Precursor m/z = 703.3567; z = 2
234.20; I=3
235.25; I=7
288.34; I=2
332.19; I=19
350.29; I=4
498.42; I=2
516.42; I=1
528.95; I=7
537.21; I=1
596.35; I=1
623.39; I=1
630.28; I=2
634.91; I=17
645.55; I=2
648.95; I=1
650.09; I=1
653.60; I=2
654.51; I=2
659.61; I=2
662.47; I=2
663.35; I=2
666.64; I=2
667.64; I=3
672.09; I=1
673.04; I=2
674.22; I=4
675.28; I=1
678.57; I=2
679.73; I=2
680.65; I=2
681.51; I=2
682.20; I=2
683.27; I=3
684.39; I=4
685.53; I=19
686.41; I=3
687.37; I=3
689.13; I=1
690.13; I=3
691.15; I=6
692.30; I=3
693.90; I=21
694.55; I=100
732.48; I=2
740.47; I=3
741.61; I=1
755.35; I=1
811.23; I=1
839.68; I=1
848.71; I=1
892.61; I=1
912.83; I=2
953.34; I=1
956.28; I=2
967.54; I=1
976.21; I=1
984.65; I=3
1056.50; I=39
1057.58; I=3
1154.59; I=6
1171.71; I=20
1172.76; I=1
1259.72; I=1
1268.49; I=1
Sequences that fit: {"HPDPQVSEQQLK": "99%"}
Modifications: none; Monoisotopic mass: 1404.6997 Da; Mass error: -0.6 ppm; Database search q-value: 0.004; Source protein: Pro-interleukin-16 (Il16, O54824); Residues: 437-448; Measured neutral mass: 1404.699 Da; Residues the ladder does not order: P4-V6, S7-K12
Annotated peaks:
- b2, 235.25
- b3-H2O, 332.19
- b3, 350.29
- y9 2+, 528.95
- y11 2+, 634.91
- b6, 674.22
- b6 isotope, 675.28
- p-H2O 2+, 694.55
- y6, 732.48
- y9, 1056.50
- y9 isotope, 1057.58
- y10-NH3, 1154.59
- y10, 1171.71
- y10 isotope, 1172.76

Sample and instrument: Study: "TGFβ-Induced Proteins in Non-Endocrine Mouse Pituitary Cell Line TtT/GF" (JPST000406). The sample under study is from Mus musculus. Conditions of this sample: strain: TtT/GF; material: cultured cells; silac mix: vehicle (light) and TGFβ (heavy); fraction: fraction 7. The proteins underwent trypsin digestion. Spectrometer: LTQ Orbitrap. Expect fragment mass errors of up to 0.5 m/z.